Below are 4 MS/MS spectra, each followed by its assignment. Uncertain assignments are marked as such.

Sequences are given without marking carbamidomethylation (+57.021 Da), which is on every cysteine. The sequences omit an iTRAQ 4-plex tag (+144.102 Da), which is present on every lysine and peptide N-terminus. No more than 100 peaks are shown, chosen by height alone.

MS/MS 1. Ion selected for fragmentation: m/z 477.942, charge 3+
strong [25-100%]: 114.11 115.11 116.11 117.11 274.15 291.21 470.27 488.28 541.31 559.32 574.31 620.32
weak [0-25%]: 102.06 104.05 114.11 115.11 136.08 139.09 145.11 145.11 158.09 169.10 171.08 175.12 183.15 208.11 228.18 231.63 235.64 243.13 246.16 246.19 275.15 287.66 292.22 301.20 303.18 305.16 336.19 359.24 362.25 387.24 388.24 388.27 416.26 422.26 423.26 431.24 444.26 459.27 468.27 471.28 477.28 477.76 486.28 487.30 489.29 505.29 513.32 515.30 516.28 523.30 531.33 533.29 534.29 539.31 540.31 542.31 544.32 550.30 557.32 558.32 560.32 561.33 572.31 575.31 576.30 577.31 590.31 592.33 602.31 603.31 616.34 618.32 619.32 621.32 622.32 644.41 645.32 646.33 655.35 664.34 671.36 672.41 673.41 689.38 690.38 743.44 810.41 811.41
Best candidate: EITALAPS(-18.01)TMK, 0.70 or EITALAPST(-18.01)MK, 0.20
Precursor neutral mass: 1430.804 Da
Ions assigned (top candidate): b4 at 559.32 | y1 at 291.21 | b4-H2O at 541.31 | b3-H2O at 470.27 | reporter ion at 115.11 | reporter ion at 114.11 | reporter ion at 116.11 | b1 at 274.15 | b3 at 488.28 | reporter ion at 117.11 | y4-H2O at 574.31 | y2 at 422.26 | b2 at 387.24 | b5 at 672.41 | b4 iso1 at 560.32 | intact tag at 145.11 | y3-H2O at 505.29 | a1 at 246.16 | y5 at 689.38 | a4 at 531.33 | b4-H2O iso1 at 542.31 | b3-H2O iso1 at 471.28 | a2 at 359.24 | a5 at 644.41 | y5-H2O at 671.36 | b3 iso1 at 489.29 | y4-H2O iso1 at 575.31 | y3 at 523.30 | y4-H2O++ at 287.66 | b5 iso1 at 673.41 | y1 iso1 at 292.22 | y4 at 592.33 | y5-H2O++ at 336.19 | y2 iso1 at 423.26 | internal S(-18.01)T at 171.08 | M immonium at 104.05 | internal AP at 169.10 | b2 iso1 at 388.24 | y5 iso1 at 690.38 | b4 iso2 at 561.33 | b6 at 743.44 | E immonium at 102.06 | reporter ion at 114.11 | b1 iso1 at 275.15 | reporter ion at 115.11

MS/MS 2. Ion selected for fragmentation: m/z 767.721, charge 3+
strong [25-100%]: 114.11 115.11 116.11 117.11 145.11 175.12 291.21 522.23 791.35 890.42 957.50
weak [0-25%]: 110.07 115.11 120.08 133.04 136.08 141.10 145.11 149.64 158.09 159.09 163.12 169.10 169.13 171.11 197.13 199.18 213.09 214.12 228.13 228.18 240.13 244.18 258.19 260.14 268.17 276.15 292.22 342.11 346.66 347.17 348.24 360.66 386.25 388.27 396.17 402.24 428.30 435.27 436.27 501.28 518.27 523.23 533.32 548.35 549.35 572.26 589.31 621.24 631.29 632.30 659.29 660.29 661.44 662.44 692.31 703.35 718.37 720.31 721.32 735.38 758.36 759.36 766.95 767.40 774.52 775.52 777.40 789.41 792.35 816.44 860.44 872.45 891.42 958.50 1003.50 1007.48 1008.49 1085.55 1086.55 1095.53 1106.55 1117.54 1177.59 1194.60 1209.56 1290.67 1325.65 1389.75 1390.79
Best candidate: SN(+0.98)CNVAVINVGAPAAGMNAAVR, 0.90 or SNCN(+0.98)VAVINVGAPAAGMNAAVR, 0.10
Molecular formula: C92[13C]3H161N30[15N]O31S2
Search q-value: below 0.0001
Precursor neutral mass: 2300.141 Da
Ions assigned (top candidate): reporter ion at 117.11 | reporter ion at 116.11 | reporter ion at 114.11 | reporter ion at 115.11 | y10 at 957.50 | b6 at 791.35 | b7 at 890.42 | intact tag at 145.11 | y1 at 175.12 | b5 at 720.31 | y12 at 1085.55 | b4 at 621.24 | y10 iso1 at 958.50 | y8 at 789.41 | y9 at 860.44 | y7 at 718.37 | internal VGA at 228.13 | b6 iso1 at 792.35 | y12 iso1 at 1086.55 | b7 iso1 at 891.42 | C(cam) immonium at 133.04 | b8 at 1003.50 | b9 at 1117.54 | y1-NH3 at 158.09 | a5 at 692.31 | b5 iso1 at 721.32 | b2 at 347.17 | reporter ion at 115.11 | internal APA at 240.13

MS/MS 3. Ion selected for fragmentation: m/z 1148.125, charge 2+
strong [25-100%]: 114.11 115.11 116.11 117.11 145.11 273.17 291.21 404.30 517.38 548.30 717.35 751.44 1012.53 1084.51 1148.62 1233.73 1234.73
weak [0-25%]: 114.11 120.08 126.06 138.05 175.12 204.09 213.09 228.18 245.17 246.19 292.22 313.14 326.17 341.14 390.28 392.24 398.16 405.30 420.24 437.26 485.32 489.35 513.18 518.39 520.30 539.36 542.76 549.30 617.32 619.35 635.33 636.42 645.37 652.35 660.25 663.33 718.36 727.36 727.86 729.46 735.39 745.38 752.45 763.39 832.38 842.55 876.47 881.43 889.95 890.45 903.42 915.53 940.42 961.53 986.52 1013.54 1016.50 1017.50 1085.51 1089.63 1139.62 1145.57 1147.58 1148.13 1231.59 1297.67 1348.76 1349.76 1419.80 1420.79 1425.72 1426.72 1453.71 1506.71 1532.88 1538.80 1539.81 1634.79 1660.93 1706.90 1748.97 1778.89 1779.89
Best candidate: QFQSQLADLQQLPDILK, carrying a sodium ion in place of a proton (+21.982 Da) at an undetermined site, 0.90
Precursor neutral mass: 2294.235 Da
Ions assigned: reporter ion at 117.11 | reporter ion at 116.11 | y1 at 291.21 | reporter ion at 115.11 | reporter ion at 114.11 | b8 at 1084.51 | b1 at 273.17 | y2 at 404.30 | intact tag at 145.11 | b3 at 548.30 | precursor++ iso1 at 1148.62 | y3 at 517.38 | y5 at 729.46 | y11 at 1419.80 | b8 iso1 at 1085.51 | b5 at 763.39 | b2 at 420.24 | internal PD at 213.09 | b14 at 1778.89 | a1 at 245.17 | precursor++ at 1148.13 | b4 at 635.33 | y12 at 1532.88 | internal LPD at 326.17 | b6 at 876.47 | b5-H2O at 745.38 | b14 iso1 at 1779.89 | a11 at 1425.72 | y10 at 1348.76 | a3 at 520.30 | b4-H2O at 617.32 | F immonium at 120.08 | y1 iso1 at 292.22 | b11 at 1453.71 | a11 iso1 at 1426.72 | y2 iso1 at 405.30 | a2 at 392.24 | y13 at 1660.93 | reporter ion at 114.11 | y3 iso1 at 518.39 | b3 iso1 at 549.30 | precursor-NH3++ at 1139.62 | y10 iso1 at 1349.76 | y6 at 842.55

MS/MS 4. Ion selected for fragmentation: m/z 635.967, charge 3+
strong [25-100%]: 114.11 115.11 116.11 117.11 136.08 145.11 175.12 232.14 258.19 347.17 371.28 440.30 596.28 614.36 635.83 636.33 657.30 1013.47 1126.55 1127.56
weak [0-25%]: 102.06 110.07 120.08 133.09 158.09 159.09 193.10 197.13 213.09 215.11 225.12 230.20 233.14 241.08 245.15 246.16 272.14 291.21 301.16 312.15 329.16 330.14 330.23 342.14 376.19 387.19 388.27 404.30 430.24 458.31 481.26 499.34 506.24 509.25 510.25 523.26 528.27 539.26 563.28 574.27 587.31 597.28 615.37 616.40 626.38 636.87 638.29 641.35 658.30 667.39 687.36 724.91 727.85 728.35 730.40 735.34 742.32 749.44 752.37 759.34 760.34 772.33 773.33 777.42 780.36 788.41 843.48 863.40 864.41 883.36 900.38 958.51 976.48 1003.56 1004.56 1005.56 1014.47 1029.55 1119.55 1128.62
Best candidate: no confident match
Precursor neutral mass: 1904.879 Da

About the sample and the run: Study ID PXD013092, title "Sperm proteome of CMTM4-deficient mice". Organism of origin: Mus musculus. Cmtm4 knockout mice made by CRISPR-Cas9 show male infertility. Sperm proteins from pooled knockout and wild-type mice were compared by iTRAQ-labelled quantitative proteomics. Recorded for this sample: material: sperm; itraq mix: Cmtm4 knockout and wild type. Enzyme: trypsin. Measurements were performed with Q Exactive as the instrument.